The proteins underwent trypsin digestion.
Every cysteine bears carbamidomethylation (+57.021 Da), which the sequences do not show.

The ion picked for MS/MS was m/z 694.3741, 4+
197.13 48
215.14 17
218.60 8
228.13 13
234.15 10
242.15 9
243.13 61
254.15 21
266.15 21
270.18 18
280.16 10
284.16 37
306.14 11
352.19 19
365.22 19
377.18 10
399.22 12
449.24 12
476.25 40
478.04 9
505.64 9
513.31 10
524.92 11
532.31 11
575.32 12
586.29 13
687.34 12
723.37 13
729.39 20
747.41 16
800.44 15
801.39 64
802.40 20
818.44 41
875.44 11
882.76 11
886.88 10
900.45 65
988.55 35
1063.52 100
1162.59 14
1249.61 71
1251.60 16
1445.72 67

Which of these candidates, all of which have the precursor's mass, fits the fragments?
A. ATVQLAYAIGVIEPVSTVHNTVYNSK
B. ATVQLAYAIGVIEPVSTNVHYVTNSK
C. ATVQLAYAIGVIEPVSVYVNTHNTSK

C; ATVQLAYAIGVIEPVSVYVNTHNTSK.

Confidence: high
Interpreted peaks:
1063.52: y9
1249.61: y11
1445.72: y13
900.45: y8
801.39: y7
243.13: internal IE
197.13: internal PV
818.44: b8
476.25: internal QLAY
284.16: internal PVS
988.55: b10
266.15: internal PVS-H2O
254.15: b3-H2O
729.39: b7-H2O
270.18: internal IGV
215.14: internal IE-CO
747.41: b7
800.44: b8-H2O
1162.59: y10
586.29: y5
723.37: y13++
228.13: internal VQ
399.22: internal GVIE
687.34: y6
449.24: y4
306.14: internal AYA
377.18: internal YVN
234.15: y2
513.31: b5
242.15: internal QL